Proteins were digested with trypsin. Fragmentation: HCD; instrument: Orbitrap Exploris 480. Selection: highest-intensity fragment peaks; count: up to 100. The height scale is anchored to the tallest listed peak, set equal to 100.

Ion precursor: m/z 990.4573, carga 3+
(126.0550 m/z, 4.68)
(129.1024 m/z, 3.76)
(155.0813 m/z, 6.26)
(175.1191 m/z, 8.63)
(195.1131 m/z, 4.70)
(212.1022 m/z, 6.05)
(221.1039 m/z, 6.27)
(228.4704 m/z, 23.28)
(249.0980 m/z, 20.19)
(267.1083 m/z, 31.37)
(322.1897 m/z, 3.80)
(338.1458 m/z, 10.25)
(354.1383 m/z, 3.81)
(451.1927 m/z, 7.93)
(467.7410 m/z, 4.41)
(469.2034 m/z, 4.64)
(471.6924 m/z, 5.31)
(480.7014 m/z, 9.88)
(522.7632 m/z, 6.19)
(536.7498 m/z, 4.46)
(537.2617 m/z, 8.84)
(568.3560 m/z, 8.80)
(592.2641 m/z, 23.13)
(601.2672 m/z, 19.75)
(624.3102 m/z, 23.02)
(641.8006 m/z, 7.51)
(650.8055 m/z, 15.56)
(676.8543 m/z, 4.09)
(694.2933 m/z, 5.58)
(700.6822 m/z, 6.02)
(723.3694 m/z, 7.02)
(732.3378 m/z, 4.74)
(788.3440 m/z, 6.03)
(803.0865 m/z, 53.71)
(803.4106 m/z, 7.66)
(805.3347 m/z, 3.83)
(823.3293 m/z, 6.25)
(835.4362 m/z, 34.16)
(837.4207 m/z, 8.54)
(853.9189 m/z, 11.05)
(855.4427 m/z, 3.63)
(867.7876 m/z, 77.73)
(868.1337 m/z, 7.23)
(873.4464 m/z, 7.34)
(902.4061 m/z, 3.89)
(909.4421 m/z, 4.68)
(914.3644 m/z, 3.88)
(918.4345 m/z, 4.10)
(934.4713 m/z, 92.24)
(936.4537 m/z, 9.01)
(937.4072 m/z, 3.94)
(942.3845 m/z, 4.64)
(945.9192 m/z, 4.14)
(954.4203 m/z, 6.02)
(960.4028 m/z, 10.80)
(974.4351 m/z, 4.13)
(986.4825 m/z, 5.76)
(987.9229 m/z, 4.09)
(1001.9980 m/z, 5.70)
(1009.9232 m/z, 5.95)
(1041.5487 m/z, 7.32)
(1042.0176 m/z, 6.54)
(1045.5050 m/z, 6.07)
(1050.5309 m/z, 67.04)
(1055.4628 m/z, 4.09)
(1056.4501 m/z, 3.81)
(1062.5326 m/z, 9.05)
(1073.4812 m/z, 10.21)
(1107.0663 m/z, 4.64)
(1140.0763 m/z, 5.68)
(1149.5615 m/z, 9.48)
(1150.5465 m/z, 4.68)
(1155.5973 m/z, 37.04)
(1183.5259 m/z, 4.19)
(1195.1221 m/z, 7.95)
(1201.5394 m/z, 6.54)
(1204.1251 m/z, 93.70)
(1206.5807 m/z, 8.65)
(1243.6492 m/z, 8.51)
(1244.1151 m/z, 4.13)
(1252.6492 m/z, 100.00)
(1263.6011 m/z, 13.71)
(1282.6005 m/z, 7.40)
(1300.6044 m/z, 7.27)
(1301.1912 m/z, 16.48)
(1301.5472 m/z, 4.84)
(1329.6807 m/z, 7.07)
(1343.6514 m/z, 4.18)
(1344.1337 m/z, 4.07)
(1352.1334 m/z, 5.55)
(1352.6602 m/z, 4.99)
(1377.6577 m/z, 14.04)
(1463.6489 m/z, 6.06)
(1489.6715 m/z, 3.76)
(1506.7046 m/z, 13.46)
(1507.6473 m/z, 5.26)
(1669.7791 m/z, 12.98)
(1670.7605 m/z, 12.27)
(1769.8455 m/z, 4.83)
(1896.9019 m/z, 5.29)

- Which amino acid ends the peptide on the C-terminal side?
  Arginine, written R.

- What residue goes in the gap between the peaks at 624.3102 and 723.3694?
  gap=99.0592; residue=valine (V); residue mass=99.0684

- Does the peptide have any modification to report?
  No modifications to list.

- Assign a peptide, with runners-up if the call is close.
  EHANDQQHIQVYENGGSQPNVSSQFR
Reliability: 0.99

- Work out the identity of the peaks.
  {"175.12": "y1", "322.19": "y2", "624.31": "y5", "723.37": "y6", "837.42": "y7", "934.47": "y8", "467.74": "y8++", "1062.53": "y9", "1149.56": "y10", "1206.58": "y11", "1263.60": "y12", "1377.66": "y13", "1506.70": "y14", "1669.78": "y15", "1896.90": "y17", "1352.13": "y24++", "267.11": "b2", "338.15": "b3", "823.33": "b7", "960.40": "b8", "480.70": "b8++", "1073.48": "b9", "1201.54": "b10", "601.27": "b10++", "1300.60": "b11", "650.81": "b11++", "1463.65": "b12", "732.34": "b12++", "954.42": "b17++", "1045.51": "y9-NH3", "522.76": "y9-H2O++", "1489.67": "y14-NH3", "249.10": "b2-H2O", "805.33": "b7-H2O", "942.38": "b8-H2O", "471.69": "b8-H2O++", "1055.46": "b9-H2O", "1056.45": "b9-NH3", "1183.53": "b10-H2O", "592.26": "b10-H2O++", "1282.60": "b11-H2O", "641.80": "b11-H2O++", "788.34": "b13-NH3++", "945.92": "b17-NH3++", "1009.92": "b18-NH3++"}

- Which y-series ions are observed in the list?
  y1, y2, y5, y6, y7, y8, y9, y10, y11, y12, y13, y14, y15, y17 and y24.

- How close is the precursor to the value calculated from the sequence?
  Calc. m/z 990.4556, error +1.8 ppm.

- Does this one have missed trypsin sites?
  None present.

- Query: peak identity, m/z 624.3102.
  You are looking at y5 at m/z 624.3102, which corresponds to the last 5 residues (SSQFR), charge 1+.